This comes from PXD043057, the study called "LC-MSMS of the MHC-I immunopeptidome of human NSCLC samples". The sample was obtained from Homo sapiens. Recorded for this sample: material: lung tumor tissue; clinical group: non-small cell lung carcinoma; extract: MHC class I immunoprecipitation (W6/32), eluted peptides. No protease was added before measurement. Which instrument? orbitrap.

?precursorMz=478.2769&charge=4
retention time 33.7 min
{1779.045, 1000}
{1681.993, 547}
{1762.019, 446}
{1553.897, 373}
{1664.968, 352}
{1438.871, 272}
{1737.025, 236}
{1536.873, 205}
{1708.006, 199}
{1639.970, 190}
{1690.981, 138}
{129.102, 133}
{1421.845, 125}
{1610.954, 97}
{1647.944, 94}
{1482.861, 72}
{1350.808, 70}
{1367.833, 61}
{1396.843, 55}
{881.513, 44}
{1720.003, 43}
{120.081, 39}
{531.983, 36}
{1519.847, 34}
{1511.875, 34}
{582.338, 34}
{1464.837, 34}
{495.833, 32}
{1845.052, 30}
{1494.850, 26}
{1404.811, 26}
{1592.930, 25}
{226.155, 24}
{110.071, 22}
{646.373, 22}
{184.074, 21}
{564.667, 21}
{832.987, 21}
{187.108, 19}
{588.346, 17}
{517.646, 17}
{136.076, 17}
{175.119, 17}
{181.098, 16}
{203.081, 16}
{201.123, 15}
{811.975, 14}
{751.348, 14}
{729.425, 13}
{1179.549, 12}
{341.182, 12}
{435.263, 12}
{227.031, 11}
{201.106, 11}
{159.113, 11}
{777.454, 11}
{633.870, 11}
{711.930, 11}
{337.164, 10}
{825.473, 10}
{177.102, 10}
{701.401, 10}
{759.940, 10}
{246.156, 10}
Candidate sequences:
  MPKDIQLARRIRGERA (0.90)
Calculated mass: 1909.0792 Da
Explained intensity: 56%
Bonds covered: 6 of 15
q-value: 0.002
Identified fragments: {"a2": 201.11, "PK internal": 226.16, "y2": 246.16, "PKD internal": 341.18, "y6": 701.40, "b13-NH3^2+": 759.94, "y13^2+": 777.45, "y15-NH3^2+": 881.51, "y12-NH3": 1421.85, "y12": 1438.87, "y13-NH3": 1536.87, "y13": 1553.90, "y14": 1681.99, "y15-NH3": 1762.02, "y15": 1779.05}